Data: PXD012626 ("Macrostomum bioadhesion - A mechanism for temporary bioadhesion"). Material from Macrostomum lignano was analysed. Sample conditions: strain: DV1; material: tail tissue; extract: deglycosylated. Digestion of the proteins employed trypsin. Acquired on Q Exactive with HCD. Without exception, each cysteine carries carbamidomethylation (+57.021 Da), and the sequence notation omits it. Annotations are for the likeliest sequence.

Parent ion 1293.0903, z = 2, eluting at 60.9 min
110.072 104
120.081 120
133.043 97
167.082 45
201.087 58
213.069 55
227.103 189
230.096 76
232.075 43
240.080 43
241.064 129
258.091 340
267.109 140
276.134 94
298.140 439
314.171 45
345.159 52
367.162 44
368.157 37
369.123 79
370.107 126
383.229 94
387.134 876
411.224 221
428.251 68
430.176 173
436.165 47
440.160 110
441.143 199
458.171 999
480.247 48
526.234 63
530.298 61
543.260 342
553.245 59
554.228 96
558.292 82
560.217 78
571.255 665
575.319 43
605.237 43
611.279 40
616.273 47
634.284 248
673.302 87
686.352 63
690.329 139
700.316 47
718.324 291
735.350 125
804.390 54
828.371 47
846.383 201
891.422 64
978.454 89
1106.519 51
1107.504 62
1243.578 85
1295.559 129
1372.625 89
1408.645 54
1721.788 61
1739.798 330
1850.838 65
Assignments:
634.28	y5
804.39	y7 +GI
891.42	y8 +S
978.45	y9 +S
1107.50	y10 +E
1295.56	y12 +GM
1408.65	y13 +L
1739.80	y16 +PSF
258.09	b2 +CP
387.13	b3 +E
458.17	b4 +A
571.26	b5 +L
718.32	b6 +F
846.38	b7 +Q
616.27	y5-18
1721.79	y16-18
1850.84	y17-17
240.08	b2-18
369.12	b3-18
440.16	b4-18
553.25	b5-18
700.32	b6-18
828.37	b7-18
133.04	a1
230.10	a2
430.18	a4
543.26	a5
690.33	a6
201.09	int. EA
227.10	int. PE
267.11	int. HE
276.13	int. FQ
298.14	int. PEA
314.17	int. EAL
368.16	int. HET
411.22	int. PEAL
558.29	int. PEALF
686.35	int. PEALFQ
110.07	immonium H
120.08	immonium F
Rank 1: CPEALFQPSFLGMESSGIHETTF - 99%
Theoretical neutral mass: 2584.1614 Da | Cleavage: one end was not made by the enzyme